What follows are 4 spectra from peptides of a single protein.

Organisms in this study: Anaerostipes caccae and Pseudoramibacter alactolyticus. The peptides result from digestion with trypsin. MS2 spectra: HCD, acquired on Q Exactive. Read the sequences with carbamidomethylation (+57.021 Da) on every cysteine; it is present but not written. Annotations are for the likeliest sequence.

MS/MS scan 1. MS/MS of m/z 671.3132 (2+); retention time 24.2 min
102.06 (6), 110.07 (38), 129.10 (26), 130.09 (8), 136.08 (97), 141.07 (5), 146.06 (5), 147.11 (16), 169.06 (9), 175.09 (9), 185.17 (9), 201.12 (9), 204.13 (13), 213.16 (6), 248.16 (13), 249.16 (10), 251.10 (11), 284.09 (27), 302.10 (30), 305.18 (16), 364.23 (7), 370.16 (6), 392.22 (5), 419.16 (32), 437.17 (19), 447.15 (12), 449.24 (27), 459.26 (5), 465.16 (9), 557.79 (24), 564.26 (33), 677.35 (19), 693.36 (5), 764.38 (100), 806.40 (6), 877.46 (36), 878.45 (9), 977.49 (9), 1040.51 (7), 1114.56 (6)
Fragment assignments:
- 102.06: a1
- 129.10: y1-H2O
- 130.09: y1-NH3
- 136.08: immonium Y
- 147.11: y1
- 169.06: b2-H2O
- 201.12: int(IS)
- 204.13: y2
- 284.09: b3-H2O
- 302.10: b3
- 305.18: y3
- 392.22: y4
- 437.17: a4
- 447.15: b4-H2O
- 449.24: y5
- 465.16: b4
- 564.26: y6
- 677.35: y7
- 764.38: y8
- 877.46: y9
Rank 1: EGDYISIDGSTGK (0.99)

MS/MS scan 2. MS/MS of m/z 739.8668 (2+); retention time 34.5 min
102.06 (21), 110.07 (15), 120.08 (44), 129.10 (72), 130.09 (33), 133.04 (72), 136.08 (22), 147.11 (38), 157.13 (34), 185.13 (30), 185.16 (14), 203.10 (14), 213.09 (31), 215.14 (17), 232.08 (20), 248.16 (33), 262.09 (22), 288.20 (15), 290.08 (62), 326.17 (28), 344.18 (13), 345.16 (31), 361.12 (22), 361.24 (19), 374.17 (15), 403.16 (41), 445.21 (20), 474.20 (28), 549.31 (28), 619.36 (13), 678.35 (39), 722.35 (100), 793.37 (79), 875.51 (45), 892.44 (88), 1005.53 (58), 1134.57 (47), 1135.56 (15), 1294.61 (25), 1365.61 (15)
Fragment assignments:
- 102.06: immonium E
- 129.10: y1-H2O
- 130.09: y1-NH3
- 133.04: immonium C(cam)
- 147.11: y1
- 157.13: a2
- 185.13: b2
- 215.14: int(IT)
- 232.08: int(AC)
- 248.16: y2
- 262.09: int(CE-CO)
- 290.08: int(CE)
- 345.16: b3
- 361.12: int(ACE)
- 361.24: y3
- 403.16: int(CEL)
- 474.20: b4
- 549.31: y5
- 678.35: y6
- 793.37: y7
- 892.44: y8
- 1005.53: y9
- 1134.57: y10
- 1294.61: y11
Rank 1: IACELVDEGMITK (0.99)

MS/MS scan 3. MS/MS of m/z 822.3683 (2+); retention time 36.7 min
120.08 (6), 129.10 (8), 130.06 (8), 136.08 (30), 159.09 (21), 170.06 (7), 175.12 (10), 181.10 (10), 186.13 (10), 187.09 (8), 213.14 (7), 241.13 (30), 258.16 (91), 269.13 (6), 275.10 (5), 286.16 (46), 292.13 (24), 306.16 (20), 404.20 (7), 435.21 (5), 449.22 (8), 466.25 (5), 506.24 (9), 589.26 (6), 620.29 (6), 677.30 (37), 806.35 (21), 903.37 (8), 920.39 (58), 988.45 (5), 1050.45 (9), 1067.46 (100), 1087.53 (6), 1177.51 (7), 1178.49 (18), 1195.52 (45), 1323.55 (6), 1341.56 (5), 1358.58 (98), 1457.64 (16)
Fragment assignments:
- 120.08: immonium F
- 136.08: immonium Y
- 159.09: immonium W
- 175.12: y1
- 258.16: a2
- 286.16: b2
- 292.13: int(YQ)
- 306.16: y2
- 435.21: y3
- 449.22: b3
- 506.24: y4
- 589.26: y10-H2O++
- 620.29: y5
- 677.30: y6
- 806.35: y7
- 903.37: y8-NH3
- 920.39: y8
- 1067.46: y9
- 1177.51: y10-H2O
- 1178.49: y10-NH3
- 1195.52: y10
- 1341.56: y11-NH3
- 1358.58: y11
- 1457.64: y12
Rank 1: WVYQFNEGNAEMR (0.99)

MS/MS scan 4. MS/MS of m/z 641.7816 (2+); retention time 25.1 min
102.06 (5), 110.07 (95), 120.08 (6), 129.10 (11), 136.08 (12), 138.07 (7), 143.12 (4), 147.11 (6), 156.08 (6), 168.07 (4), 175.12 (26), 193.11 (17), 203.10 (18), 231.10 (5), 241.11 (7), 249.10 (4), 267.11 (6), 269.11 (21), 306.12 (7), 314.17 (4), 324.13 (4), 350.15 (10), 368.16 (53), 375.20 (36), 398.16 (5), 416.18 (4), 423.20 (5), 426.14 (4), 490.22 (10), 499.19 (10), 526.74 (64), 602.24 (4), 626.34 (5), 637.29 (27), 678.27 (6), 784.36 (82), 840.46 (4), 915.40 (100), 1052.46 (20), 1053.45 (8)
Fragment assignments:
- 102.06: immonium E
- 110.07: immonium H
- 120.08: immonium F
- 175.12: y1
- 203.10: a2
- 231.10: b2
- 241.11: int(HM-CO)
- 249.10: int(EH-H2O)
- 267.11: int(EH)
- 269.11: int(HM)
- 350.15: b3-H2O
- 368.16: b3
- 375.20: y3
- 416.18: int(HMF)
- 490.22: y4
- 499.19: b4
- 526.74: y8++
- 637.29: y5
- 784.36: y6
- 915.40: y7
- 1052.46: y8
Rank 1: TEHMFFDAER (0.99)

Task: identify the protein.
Pyruvate, phosphate dikinase (ppdK, B0MAG9, Anaerostipes caccae).

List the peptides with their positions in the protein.
WVYQFNEGNAEMR (5-17), IACELVDEGMITK (349-361), EGDYISIDGSTGK (492-504), TEHMFFDAER (562-571).

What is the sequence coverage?
They cover 49 of 874 residues (6%).